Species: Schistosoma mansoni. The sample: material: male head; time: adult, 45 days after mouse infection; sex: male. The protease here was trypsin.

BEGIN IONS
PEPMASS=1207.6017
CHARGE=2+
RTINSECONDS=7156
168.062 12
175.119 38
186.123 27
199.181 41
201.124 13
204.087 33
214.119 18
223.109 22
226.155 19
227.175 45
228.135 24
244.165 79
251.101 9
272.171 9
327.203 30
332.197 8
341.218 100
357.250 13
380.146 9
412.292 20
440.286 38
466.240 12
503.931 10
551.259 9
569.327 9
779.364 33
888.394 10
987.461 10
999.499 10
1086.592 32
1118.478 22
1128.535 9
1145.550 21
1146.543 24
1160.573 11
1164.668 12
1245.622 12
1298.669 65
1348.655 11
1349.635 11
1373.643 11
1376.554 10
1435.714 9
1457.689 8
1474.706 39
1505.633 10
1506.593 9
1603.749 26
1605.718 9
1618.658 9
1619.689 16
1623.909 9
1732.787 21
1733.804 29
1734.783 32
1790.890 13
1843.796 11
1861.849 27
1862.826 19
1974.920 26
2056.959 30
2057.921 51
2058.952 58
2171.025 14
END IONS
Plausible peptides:
  LINVLEEETEVGSERDEDLPK (0.99)
Modifications: none
Calculated monoisotopic mass: 2413.1860 Da
Explained intensity: 54%
Bonds covered: 11 of 20
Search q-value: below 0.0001
Species: Schistosoma mansoni
Measured neutral mass: 2413.189 Da
Residues the ladder does not order: E10-V11, G12-D18, P20-K21
Assigned peaks:
  341.218 b3
  244.165 y2
  2057.921 b18
  227.175 b2
  199.181 a2
  1474.706 y13
  440.286 b4
  327.203 INV internal
  2056.959 y18-NH3
  1733.804 y15 iso1
  1861.849 y16
  186.123 NV-CO internal
  1974.920 y17
  1603.749 y14
  228.135 IN internal
  1145.550 y10
  1732.787 y15
  412.292 a4
  226.155 y2-H2O
  214.119 NV internal
  2171.025 b19
  357.250 y3
  1843.796 y16-H2O
  1373.643 y12
  1128.535 y10-NH3
  1457.689 y13-NH3